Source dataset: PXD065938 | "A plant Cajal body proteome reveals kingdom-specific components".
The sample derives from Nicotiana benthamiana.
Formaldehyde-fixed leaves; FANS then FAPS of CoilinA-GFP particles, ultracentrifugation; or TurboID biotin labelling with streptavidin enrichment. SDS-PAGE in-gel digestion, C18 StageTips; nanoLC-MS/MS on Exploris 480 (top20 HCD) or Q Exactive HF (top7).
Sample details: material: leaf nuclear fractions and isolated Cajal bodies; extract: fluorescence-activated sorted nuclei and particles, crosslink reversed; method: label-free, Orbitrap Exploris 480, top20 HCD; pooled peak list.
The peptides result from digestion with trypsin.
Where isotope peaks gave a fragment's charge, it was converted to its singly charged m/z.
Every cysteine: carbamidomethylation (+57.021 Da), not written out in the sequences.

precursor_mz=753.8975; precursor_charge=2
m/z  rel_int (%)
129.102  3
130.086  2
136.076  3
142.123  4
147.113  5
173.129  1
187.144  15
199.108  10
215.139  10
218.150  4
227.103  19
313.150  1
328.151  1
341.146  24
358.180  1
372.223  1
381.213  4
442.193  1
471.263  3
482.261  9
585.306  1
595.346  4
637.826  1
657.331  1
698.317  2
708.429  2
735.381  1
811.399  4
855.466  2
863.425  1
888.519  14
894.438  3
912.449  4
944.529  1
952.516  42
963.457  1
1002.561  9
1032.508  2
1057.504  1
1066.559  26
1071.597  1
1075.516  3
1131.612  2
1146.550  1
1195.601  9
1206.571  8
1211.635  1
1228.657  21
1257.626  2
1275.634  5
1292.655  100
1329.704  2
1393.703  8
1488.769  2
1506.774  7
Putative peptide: ITPENPM[Oxidation]LITYAK, secure, 99%
Modified residues: oxidation on M7 | Chemical formula: C68H111N15O21S | Monoisotopic mass: 1505.7800 Da | Precursor mass error: +0.3 ppm | Matched intensity: 88% | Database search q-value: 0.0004
Annotation: y1-H2O = 129.102, y1-NH3 = 130.086, immonium Y = 136.076, y1 = 147.113, a2 = 187.144, int. TP = 199.108, b2 = 215.139, y2 = 218.150, int. PE = 227.103, int. TPE = 328.151, int. PEN = 341.146, int. PM[Oxidation]L = 358.180, y3 = 381.213, int. TPEN = 442.193, int. PM[Oxidation]LI = 471.263, y4 = 482.261, y5 = 595.346, y11-H2O++ = 637.826, int. PENPM[Oxidation]L = 698.317, y6 = 708.429, y7 = 855.466, y8-CH4SO = 888.519, b8-H2O = 894.438, b8 = 912.449, y8 = 952.516, y9-CH4SO = 1002.561, y9 = 1066.559, y10 = 1195.601, y11-CH4SO = 1228.657, y11-NH3 = 1275.634, y11 = 1292.655, y12-CH4SO = 1329.704, y12 = 1393.703